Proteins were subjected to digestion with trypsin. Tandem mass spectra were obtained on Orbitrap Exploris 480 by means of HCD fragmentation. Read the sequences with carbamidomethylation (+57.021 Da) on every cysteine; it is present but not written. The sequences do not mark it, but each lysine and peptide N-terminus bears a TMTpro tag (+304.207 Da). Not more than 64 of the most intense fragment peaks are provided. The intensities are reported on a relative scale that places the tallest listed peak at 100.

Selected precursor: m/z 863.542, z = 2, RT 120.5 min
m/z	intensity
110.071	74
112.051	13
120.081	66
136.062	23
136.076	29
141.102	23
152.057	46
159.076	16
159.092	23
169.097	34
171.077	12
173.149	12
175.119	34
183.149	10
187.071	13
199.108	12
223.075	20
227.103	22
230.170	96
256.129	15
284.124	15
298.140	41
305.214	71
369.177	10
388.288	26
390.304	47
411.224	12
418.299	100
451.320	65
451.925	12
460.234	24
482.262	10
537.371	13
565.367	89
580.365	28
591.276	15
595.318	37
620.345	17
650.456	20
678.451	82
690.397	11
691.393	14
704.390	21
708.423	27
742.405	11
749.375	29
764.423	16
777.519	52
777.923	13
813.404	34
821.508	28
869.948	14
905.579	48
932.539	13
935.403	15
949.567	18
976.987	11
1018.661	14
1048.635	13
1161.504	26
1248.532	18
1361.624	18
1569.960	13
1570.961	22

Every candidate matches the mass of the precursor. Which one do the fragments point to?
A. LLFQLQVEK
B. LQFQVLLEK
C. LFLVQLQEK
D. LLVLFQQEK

Chosen: C (LFLVQLQEK).

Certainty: 0.99
Fragment assignments:
- 120.081: imm(F)
- 305.214: tag ion
- 390.304: a1
- 418.299: b1
- 451.320: y1
- 537.371: a2
- 565.367: b2
- 580.365: y2
- 650.456: a3
- 678.451: b3
- 691.393: y3-NH3
- 708.423: y3
- 777.519: b4
- 821.508: y4
- 905.579: b5
- 932.539: y5-NH3
- 949.567: y5
- 1018.661: b6
- 1048.635: y6